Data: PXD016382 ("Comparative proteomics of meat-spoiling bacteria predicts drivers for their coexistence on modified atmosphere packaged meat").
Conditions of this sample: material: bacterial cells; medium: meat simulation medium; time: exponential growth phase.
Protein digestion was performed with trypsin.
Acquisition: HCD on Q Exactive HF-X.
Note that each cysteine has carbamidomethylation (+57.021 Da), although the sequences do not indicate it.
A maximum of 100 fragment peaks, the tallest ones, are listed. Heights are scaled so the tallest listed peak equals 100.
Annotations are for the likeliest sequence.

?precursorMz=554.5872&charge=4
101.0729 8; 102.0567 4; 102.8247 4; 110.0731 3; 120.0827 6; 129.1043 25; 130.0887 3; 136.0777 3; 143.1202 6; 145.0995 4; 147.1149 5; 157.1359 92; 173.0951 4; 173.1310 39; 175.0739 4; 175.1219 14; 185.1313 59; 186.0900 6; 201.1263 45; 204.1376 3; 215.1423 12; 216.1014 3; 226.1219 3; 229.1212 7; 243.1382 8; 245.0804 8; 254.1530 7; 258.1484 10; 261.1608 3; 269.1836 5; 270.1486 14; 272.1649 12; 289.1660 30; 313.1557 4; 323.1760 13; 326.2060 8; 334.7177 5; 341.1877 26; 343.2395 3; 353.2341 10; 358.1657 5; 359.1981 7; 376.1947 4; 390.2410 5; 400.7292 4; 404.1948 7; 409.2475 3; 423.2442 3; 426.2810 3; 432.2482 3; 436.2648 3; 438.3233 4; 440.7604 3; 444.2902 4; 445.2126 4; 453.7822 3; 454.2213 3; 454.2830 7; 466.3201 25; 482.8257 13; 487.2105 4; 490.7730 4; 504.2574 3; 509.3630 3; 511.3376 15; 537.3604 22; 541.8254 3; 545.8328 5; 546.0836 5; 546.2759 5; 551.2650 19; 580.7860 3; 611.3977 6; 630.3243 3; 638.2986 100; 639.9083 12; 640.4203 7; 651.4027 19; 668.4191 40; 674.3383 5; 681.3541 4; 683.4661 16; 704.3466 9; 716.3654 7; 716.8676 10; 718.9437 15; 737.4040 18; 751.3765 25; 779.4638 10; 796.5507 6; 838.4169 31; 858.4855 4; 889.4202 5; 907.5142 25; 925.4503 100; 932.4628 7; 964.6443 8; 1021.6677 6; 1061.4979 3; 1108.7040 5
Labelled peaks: y1+ +R at 175.1219, y6+ at 683.4661, y7+ +I at 796.5507, y9+ +PA at 964.6443, y9++ at 482.8257, y10+ +G at 1021.6677, y10++ at 511.3376, y11+ +S at 1108.7040, y12++ +L at 611.3977, y13++ +G at 639.9083, y14++ +G at 668.4191, y15++ +T at 718.9437, b3+ +RPV at 353.2341, b4+ +I at 466.3201, b5+ +A at 537.3604, b5++ at 269.1836, b6+ +N at 651.4027, b6++ at 326.2060, b7+ +Q at 779.4638, b8++ +T at 440.7604, b8-NH3++ at 432.2482, a4+ at 438.3233, a5+ at 509.3630, internal TGG at 216.1014, internal GPA at 226.1219, internal GLS at 258.1484, internal SGPA at 313.1557, imm Q at 101.0729
Top hit: RPVIANQTGGLSGPAIKPVAIR (99%)
Modifications: none
Molecular formula: C98H171N31O27
Share of listed intensity explained: 24%
Bonds covered: 14 of 21
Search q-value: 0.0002
Protein: Dihydroorotate dehydrogenase (pyrD, A0A1D2LED0)
Taxon: Brochothrix thermosphacta
Likely interfering peptide: IEDELEDLAEYHGK (3+, m/z 554.27): y1+ at 147.1149, y2+ at 204.1376, b2+ at 243.1382, b3+ at 358.1657, b4+ at 487.2105, y6+ at 704.3466, y8+ at 932.4628